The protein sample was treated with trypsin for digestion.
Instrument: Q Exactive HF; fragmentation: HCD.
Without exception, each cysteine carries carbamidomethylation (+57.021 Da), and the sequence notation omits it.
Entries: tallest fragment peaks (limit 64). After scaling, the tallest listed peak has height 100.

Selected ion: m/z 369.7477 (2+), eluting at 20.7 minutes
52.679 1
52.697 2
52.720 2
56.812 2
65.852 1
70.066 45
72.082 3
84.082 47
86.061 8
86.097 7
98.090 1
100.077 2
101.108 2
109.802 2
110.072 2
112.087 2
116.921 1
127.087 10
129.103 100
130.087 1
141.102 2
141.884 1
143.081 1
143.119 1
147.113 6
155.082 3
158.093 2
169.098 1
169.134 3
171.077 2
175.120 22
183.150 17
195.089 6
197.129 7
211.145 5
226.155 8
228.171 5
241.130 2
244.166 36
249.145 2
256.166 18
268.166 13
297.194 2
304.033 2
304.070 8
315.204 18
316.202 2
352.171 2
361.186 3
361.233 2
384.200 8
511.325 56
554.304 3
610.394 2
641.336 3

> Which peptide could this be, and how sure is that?
* KVPVAPK, probability 95%

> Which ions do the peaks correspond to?
147.113 (y1) | 244.166 (y2) | 315.204 (y3) | 511.325 (y5) | 256.166 (y5^2+) | 610.394 (y6) | 228.171 (b2) | 129.103 (y1-H2O) | 130.087 (y1-NH3) | 226.155 (y2-H2O) | 297.194 (y3-H2O) | 211.145 (b2-NH3) | 101.108 (a1) | 361.233 (precursor-NH3^2+) | 268.166 (int. PVA) | 70.066 (immonium P) | 72.082 (immonium V) | 84.082 (immonium K-NH3)

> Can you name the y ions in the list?
y1, y2, y3, y5 and y6.

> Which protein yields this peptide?
Titin (Ttn, A2ASS6), residues 11799 to 11805.

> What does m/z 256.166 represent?
At m/z 256.166 the ion is y5^2+, which denotes the last 5 residues (PVAPK), charge 2+.